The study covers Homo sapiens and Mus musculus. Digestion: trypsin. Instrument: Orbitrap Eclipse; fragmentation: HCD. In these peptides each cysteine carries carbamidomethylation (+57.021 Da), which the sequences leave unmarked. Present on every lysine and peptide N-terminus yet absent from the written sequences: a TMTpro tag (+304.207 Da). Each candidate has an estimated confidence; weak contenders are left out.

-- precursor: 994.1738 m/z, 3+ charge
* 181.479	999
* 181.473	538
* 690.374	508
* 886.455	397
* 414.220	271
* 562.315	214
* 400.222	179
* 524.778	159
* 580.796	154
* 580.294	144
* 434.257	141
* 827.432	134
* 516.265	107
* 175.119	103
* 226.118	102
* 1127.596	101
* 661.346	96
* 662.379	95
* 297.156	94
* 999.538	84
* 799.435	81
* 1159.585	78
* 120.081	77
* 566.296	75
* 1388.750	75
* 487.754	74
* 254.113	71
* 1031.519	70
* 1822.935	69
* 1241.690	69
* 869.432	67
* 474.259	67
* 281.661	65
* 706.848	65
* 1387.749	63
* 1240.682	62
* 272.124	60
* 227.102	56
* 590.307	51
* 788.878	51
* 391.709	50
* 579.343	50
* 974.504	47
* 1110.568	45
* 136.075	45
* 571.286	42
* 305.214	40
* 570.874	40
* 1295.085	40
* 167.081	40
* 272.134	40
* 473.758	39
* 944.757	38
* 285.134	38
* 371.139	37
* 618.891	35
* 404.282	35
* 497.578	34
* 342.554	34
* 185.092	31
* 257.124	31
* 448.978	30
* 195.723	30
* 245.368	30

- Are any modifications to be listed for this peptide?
  No reportable modification.

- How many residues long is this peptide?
  Residues: 23.

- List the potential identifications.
  EQQHFGQPSSYFLQLPQAMGLNR
Confidence in the match: 0.99
Also possible: none found

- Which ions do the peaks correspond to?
  120.081: immonium F, 136.075: immonium Y, 167.081: int PS-H2O, 175.119: y1, 185.092: int PS, 226.118: int QP, 254.113: int PSS-H2O, 257.124: int QQ, 272.124: int PSS, 272.134: y2-NH3, 285.134: int HF, 297.156: int PQA, 305.214: intact tag, 414.220: b4++, 434.257: b1, 487.754: b5++, 516.265: b6++, 562.315: b2, 571.286: b7-H2O++, 580.294: b7++, 580.796: b7++ 13C, 590.307: y5, 661.346: y6, 662.379: a3, 690.374: b3, 706.848: b10-H2O++, 799.435: a4, 827.432: b4, 869.432: y8-NH3, 886.455: y8, 974.504: b5, 999.538: y9, 1031.519: b6, 1110.568: y10-NH3, 1127.596: y10, 1159.585: b7, 1240.682: y11, 1241.690: y11 13C, 1387.749: y12, 1388.750: y12 13C

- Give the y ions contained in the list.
  y1, y5, y6, y8, y9, y10, y11 and y12.